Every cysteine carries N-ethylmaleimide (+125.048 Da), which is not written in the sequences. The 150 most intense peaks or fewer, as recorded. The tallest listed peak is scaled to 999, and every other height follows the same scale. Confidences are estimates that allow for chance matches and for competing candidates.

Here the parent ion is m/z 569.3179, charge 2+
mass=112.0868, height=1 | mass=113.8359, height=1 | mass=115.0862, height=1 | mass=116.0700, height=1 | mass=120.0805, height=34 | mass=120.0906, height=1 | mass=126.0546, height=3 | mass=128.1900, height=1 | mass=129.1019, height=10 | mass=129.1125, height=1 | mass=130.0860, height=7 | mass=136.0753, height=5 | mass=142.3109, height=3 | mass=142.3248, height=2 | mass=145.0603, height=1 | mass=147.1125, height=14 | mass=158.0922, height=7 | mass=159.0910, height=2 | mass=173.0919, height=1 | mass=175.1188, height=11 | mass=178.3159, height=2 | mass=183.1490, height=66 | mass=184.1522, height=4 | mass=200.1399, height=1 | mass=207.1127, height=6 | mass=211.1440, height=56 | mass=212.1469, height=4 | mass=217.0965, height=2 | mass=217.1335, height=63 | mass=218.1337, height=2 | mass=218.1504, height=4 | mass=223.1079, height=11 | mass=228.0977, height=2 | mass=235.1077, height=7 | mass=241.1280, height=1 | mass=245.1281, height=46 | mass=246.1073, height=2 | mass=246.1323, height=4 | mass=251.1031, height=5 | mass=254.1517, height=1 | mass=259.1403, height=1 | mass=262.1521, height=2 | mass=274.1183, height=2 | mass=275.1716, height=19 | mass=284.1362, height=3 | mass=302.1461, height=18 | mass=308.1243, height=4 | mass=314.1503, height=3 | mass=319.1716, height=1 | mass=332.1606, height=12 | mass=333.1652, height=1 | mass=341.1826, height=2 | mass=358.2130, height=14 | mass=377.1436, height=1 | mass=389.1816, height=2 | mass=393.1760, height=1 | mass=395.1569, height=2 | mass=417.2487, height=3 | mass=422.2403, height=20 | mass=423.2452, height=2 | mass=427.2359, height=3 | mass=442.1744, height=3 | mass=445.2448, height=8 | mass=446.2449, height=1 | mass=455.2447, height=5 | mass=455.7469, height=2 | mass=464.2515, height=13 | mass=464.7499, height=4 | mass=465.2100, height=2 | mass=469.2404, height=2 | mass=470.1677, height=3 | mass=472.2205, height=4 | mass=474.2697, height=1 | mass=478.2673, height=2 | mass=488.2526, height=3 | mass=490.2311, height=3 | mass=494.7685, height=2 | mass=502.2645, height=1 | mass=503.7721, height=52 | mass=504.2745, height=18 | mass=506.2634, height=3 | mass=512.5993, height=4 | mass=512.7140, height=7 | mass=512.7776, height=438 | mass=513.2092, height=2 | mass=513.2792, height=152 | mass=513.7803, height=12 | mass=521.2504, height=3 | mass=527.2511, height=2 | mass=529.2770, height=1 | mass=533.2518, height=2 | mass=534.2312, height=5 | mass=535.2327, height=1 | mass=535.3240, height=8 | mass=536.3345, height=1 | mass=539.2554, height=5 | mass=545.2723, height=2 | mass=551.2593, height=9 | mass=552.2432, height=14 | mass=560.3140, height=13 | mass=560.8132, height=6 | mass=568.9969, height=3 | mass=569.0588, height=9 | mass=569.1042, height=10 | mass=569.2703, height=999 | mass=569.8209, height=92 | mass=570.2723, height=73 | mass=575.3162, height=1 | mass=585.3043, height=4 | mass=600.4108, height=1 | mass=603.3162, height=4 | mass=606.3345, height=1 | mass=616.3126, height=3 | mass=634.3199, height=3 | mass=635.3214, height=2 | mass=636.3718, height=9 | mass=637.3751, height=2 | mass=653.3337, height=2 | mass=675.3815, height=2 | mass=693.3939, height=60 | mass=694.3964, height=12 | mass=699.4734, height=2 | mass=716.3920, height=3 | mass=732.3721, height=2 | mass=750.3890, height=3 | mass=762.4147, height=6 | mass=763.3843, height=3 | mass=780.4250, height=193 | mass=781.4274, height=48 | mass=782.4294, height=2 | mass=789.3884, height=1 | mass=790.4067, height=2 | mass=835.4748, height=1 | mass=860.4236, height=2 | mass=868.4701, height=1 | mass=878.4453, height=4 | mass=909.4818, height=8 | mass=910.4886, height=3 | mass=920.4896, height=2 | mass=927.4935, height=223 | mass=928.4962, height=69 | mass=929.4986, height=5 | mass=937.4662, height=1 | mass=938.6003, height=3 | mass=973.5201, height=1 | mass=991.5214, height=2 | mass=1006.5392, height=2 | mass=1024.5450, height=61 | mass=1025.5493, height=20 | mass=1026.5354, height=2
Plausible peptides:
#1 LPFSGTLFGAK, probability 99%
Modified residues: none | Calculated monoisotopic mass: 1136.6230 Da | Matched intensity: 57% | Backbone bonds with an ion: 10 of 10 | Order not shown by the fragments: none
Annotated peaks: 147.11 y1; 218.15 y2; 275.17 y3; 422.24 y4; 535.32 y5; 636.37 y6; 693.39 y7; 780.43 y8; 927.49 y9; 464.25 y9^2; 1024.55 y10; 512.78 y10^2; 211.14 b2; 358.21 b3; 445.24 b4; 502.26 b5; 603.32 b6; 716.39 b7; 920.49 b9; 991.52 b10; 129.10 y1-18; 130.09 y1-17; 200.14 y2-18; 675.38 y7-18; 762.41 y8-18; 909.48 y9-18; 455.24 y9-18^2; 1006.54 y10-18; 503.77 y10-18^2; 427.24 b4-18; 585.30 b6-18; 973.52 b10-18; 183.15 a2; 417.25 a4; 474.27 a5; 575.32 a6; 560.31 p-18^2; 145.06 internal-SG; 207.11 internal-FS-28; 217.10 internal-FS-18; 217.13 internal-PF-28; 228.10 internal-SGT-18; 235.11 internal-FS; 245.13 internal-PF; 246.11 internal-SGT; 314.15 internal-PFS-18; 332.16 internal-PFS; 389.18 internal-PFSG; 393.18 internal-FSGT; 490.23 internal-PFSGT; 120.08 Imm-F; 184.15 a2 isotope; 212.15 b2 isotope; 246.13 internal-PF isotope; 333.17 internal-PFS isotope; 423.25 y4 isotope; 446.24 b4 isotope; 455.75 y9-18^2 isotope; 464.75 y9^2 isotope; 504.27 y10-18^2 isotope; 513.28 y10^2 isotope; 513.78 y10^2 2nd isotope; 560.81 p-18^2 isotope; 637.38 y6 isotope; 694.40 y7 isotope; 781.43 y8 isotope; 782.43 y8 2nd isotope; 910.49 y9-18 isotope; 928.50 y9 isotope; 929.50 y9 2nd isotope; 1025.55 y10 isotope

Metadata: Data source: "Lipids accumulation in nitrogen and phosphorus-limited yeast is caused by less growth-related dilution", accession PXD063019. Species listed for the study: Yarrowia lipolytica and Rhodotorula toruloides. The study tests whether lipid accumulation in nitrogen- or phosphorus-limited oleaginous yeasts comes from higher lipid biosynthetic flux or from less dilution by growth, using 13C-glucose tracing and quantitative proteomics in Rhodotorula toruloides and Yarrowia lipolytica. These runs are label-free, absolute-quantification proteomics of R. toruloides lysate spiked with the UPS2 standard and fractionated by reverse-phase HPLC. Sample details: strain: IFO0880; material: cells; method: label-free data-dependent acquisition, Orbitrap Fusion Lumos. The enzyme used for digestion was trypsin. Acquired with HCD fragmentation.